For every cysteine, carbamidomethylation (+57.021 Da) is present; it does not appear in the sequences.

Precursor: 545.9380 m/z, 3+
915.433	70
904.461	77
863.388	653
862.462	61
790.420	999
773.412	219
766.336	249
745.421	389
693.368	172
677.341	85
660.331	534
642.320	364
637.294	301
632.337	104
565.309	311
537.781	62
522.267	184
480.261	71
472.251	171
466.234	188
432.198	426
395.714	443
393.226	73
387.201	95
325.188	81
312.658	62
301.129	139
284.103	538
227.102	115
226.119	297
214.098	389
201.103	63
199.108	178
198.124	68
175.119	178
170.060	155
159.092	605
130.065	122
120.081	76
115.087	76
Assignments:
- 175.119: y1 +R
- 393.226: y3 +AF
- 522.267: y4 +E
- 637.294: y5 +D
- 766.336: y6 +E
- 863.388: y7 +P
- 432.198: y7^2
- 472.251: b4
- 660.331: b6 +TS
- 773.412: b7 +I
- 120.081: b2-17^2
- 642.320: b6-18
- 632.337: a6
- 745.421: a7
Rank 1: RVTDTSIPEDEAFR - 99%
Elemental formula: C69H110N20O26; Error: +1.3 ppm; Explained intensity: 42%; Backbone bonds with an ion: 8 of 13; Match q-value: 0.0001; From protein: Deoxyhypusine synthase family protein (MXAN_1678, Q1DBP3); Measured neutral mass: 1634.792 Da; Residues the ladder does not order: R1-D4, T5-S6, A12-F13

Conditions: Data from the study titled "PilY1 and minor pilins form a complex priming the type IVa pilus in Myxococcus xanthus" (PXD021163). organism=Myxococcus xanthus DK 1622. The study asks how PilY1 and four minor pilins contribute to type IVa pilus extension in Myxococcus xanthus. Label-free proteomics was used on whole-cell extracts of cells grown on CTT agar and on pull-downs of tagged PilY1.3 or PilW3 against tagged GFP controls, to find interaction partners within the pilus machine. Recorded for this sample: strain: DK1622 derivative. Proteolysis: trypsin. Spectrometer: Q Exactive.